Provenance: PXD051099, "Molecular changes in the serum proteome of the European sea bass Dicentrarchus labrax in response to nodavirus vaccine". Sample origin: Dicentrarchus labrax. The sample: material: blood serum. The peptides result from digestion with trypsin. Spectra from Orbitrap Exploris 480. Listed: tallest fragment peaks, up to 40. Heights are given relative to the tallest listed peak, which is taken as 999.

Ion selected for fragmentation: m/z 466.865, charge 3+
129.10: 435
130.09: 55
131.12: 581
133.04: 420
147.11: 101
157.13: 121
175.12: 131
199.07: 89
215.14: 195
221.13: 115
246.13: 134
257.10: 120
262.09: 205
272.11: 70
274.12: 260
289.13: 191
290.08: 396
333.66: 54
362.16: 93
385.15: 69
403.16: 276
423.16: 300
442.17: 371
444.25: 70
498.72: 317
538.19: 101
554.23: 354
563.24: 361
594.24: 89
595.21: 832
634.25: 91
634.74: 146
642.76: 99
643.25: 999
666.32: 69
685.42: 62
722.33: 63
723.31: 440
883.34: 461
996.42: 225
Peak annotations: none made
Call: unknown